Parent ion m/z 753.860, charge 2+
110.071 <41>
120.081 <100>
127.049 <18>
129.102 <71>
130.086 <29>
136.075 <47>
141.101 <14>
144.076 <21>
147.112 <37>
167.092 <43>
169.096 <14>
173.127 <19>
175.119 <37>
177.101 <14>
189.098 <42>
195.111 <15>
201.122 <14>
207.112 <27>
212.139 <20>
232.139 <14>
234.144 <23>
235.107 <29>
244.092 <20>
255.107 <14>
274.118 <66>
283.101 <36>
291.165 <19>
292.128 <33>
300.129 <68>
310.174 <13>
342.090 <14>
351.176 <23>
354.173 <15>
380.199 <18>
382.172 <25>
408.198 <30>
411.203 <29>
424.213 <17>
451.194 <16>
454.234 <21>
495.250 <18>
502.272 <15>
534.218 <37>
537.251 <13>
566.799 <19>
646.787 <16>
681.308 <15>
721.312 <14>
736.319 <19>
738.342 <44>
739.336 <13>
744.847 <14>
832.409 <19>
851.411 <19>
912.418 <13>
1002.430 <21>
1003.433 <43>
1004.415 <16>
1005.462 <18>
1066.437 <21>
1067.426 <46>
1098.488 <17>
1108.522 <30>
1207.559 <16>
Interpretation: [+57.0215]-NQVEQLGGEANYK (confidence 70%)
Observed mass: 1505.705 Da
Fragment annotation:
ion	m/z
y1-H2O	129.102
y1-NH3	130.086
imm(Y)	136.075
a1	144.076
y1	147.112
int GGE	244.092
b2-NH3	283.101
b2	300.129
y2	310.174
b3-NH3	382.172
y3	424.213
y4	495.250
y6	681.308
y7-NH3	721.312
y7	738.342
precursor-H2O 2+	744.847
y8	851.411
y10	1108.522

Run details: Species of origin: Phaeodactylum tricornutum. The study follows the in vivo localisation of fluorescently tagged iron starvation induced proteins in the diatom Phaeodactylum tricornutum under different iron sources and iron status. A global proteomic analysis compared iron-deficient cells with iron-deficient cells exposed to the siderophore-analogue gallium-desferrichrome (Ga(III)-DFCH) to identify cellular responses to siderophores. enzyme=trypsin. These spectra were measured on Q Exactive Plus.